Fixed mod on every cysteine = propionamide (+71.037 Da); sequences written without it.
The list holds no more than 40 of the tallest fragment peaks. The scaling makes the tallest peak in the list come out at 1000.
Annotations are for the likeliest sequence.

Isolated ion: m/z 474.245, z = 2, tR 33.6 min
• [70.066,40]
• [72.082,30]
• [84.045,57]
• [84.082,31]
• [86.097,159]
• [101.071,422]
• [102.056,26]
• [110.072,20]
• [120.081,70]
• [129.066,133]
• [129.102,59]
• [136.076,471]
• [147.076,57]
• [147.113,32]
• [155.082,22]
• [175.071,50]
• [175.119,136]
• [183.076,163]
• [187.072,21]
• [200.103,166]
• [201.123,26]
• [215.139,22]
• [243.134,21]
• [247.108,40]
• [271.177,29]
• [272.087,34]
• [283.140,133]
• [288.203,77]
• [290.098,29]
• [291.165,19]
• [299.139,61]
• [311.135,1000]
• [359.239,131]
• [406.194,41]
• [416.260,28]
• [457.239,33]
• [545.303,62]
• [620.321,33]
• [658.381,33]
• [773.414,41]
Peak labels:
175.119: y_1+
288.203: y_2+
416.260: y_3+
545.303: y_4+
658.381: y_5+
773.414: y_6+
175.071: b_2+
290.098: b_3+
271.177: y_2-NH3+
272.087: b_3-H2O+
147.076: a_2+
84.045: imm E-H2O
86.097: imm L/I
101.071: imm Q
102.056: imm E
Possible peptides:
1) SSDLEQLR - 99%
Modified residues: none
Chemical formula: C38H66N12O16
Theoretical neutral mass: 946.4720 Da
Share of listed intensity explained: 31%
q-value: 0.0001
Protein match: Proton-coupled zinc antiporter SLC30A9, mitochondrial (SLC30A9, F1MDV2)
Order not shown by the fragments: none

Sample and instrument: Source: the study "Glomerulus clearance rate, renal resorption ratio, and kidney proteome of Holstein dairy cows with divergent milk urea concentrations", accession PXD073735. Organism: Bos taurus. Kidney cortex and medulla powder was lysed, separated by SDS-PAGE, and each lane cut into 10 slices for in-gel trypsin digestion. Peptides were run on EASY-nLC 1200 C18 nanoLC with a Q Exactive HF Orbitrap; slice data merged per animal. Proteins were digested with trypsin. Analysis was carried out on Q Exactive HF.